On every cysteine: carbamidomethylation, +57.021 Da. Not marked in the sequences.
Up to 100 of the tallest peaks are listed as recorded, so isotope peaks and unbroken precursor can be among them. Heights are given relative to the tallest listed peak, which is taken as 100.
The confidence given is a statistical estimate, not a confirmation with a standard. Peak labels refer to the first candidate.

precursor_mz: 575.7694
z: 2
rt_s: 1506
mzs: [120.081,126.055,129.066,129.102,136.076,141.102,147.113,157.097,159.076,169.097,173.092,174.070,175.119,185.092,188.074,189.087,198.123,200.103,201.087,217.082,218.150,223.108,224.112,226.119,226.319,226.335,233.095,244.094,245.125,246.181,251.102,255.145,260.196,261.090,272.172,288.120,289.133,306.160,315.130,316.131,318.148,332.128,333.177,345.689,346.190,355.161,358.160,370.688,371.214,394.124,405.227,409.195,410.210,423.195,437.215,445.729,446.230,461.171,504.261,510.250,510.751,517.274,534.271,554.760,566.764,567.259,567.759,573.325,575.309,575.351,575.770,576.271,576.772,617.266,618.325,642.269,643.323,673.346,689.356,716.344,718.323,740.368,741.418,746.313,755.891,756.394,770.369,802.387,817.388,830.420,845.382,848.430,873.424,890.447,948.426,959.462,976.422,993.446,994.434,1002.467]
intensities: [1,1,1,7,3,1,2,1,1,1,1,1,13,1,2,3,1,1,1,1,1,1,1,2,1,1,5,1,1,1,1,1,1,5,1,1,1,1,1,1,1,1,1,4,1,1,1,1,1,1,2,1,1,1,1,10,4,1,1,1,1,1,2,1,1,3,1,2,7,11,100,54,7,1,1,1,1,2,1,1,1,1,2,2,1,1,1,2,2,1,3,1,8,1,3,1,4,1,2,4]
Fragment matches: 175.119 y1 +R, 306.160 y2 +M, 405.227 y3 +V, 534.271 y4 +E, 345.689 y5++ +R, 410.210 y6++ +E, 890.447 y7 +A, 445.729 y7++, 510.250 y8++ +E, 261.090 b2 +ME, 332.128 b3 +A, 461.171 b4 +E, 617.266 b5 +R, 746.313 b6 +E, 845.382 b7 +V, 423.195 b7++, 976.422 b8 +M, 289.133 y2-NH3, 673.346 y5-NH3, 802.387 y6-NH3, 873.424 y7-NH3, 437.215 y7-NH3++, 1002.467 y8-NH3, 233.095 a2, 718.323 a6, 817.388 a7, 948.426 a8, 566.764 prec-H2O++, 567.259 prec-NH3++, 575.770 prec++, 173.092 EA-CO internal, 201.087 EA internal, 346.190 y5++ 13C, 446.230 y7++ 13C, 510.751 y8++ 13C, 567.759 prec-NH3++ 13C, 576.271 prec++ 13C, 576.772 prec++ 13C2
Call: MEAEREVMR, probability 99%
PTMs: none; Formula: C45H79N15O16S2; Monoisotopic mass: 1149.5271 Da; Error: -2.4 ppm; Bond coverage: 8 of 8; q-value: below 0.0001; Taxon: Rattus norvegicus

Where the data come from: In terms of species, the sample is from Rattus norvegicus. Sample details: strain: Brown Norway; material: visual cortex; treatment: orchiectomy. Proteins were proteolysed with trypsin. The mass spectrometer used for acquisition was Orbitrap Exploris 480.